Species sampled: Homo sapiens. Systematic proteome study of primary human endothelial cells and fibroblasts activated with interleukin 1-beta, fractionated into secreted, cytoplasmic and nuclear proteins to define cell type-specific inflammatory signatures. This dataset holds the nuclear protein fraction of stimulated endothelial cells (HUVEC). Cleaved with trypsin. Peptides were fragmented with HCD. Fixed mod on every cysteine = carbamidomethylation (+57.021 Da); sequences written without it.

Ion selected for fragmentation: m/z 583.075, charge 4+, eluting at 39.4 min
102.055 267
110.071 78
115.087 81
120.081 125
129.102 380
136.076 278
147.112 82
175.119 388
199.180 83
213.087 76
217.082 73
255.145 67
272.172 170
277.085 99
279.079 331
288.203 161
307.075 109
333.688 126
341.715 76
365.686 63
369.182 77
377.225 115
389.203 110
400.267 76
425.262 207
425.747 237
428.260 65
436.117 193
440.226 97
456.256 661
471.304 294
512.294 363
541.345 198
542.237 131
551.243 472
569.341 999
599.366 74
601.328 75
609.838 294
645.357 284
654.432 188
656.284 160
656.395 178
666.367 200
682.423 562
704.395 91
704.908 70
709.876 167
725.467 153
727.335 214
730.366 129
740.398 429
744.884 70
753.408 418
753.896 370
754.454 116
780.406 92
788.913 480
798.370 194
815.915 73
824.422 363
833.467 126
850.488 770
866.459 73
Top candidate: RGLELLAASEAPRDPPGQAKPR (0.99)
PTMs: none
Chemical formula: C100H169N33O31
Explained intensity: 51%
Protein match: Active regulator of SIRT1 (RPS19BP1, Q86WX3)
Organism: Homo sapiens
Order not shown by the fragments: R1-E4, A7-S9, P12-D14, P16-G17
Identified fragments: 175.119 (y1), 272.172 (y2), 400.267 (y3), 471.304 (y4), 599.366 (y5), 377.225 (y7²⁺), 850.488 (y8), 425.747 (y8²⁺), 609.838 (y11²⁺), 645.357 (y12²⁺), 709.876 (y13²⁺), 456.256 (b4), 569.341 (b5), 682.423 (b6), 341.715 (b6²⁺), 740.398 (b14²⁺), 255.145 (y2-NH3), 833.467 (y8-NH3), 601.328 (y11-NH3²⁺), 744.884 (y14-NH3²⁺), 815.915 (y16-NH3²⁺), 780.406 (b15-NH3²⁺), 428.260 (a4), 541.345 (a5), 654.432 (a6), 213.087 (int DP), 217.082 (int SE), 440.226 (int APRD), 102.055 (Imm-E)